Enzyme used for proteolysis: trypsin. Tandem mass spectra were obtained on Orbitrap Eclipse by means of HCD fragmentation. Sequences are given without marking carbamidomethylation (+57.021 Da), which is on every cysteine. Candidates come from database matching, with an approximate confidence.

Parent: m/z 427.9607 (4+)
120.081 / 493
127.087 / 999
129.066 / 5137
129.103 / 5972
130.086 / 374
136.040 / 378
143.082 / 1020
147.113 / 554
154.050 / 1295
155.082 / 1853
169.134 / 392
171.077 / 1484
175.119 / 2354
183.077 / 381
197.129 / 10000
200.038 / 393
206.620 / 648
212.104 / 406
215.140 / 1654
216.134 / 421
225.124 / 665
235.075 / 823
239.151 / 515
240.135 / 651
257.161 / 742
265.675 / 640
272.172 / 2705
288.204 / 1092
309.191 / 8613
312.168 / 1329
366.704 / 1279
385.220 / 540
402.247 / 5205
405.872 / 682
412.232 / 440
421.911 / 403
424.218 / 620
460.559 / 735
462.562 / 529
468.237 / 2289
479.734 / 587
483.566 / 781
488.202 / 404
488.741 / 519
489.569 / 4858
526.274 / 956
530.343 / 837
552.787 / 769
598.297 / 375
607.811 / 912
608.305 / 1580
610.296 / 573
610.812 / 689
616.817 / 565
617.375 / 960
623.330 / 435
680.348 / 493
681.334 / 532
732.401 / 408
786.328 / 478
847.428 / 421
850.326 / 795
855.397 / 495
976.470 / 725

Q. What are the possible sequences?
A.
1) EISM[Oxidation]QKEDDSKNLR, probability 0.99

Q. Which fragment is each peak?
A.
m/z 309.19: y5^2+
m/z 402.25: y3
m/z 489.57: y12^3+
m/z 175.12: y1
m/z 215.14: a2
m/z 608.31: y10-NH3^2+
m/z 366.70: y6^2+
m/z 288.20: y2
m/z 617.38: y5
m/z 607.81: y10-H2O^2+
m/z 530.34: y4
m/z 235.08: internal SM[Oxidation]
m/z 552.79: y9^2+
m/z 257.16: y4-NH3^2+
m/z 460.56: y11^3+
m/z 976.47: y8
m/z 225.12: b2-H2O
m/z 265.68: y4^2+
m/z 424.22: y7^2+
m/z 479.73: y8-H2O^2+
m/z 616.82: y10^2+
m/z 385.22: y3-NH3
m/z 681.33: y11-H2O^2+
m/z 488.74: y8^2+
m/z 847.43: y7
m/z 216.13: internal SK
m/z 732.40: y6
m/z 488.20: internal KEDD

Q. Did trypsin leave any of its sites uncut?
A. No cut occurred after K6 and K11, so the count is 2.

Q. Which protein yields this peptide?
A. Desmoplakin (DSP, P15924), residues 1223 to 1236.

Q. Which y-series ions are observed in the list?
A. y1, y2, y3, y4, y5, y6, y7, y8, y9, y10, y11 and y12.

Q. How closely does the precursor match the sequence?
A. m/z calculated: 427.9597. Resulting error: +2.3 ppm.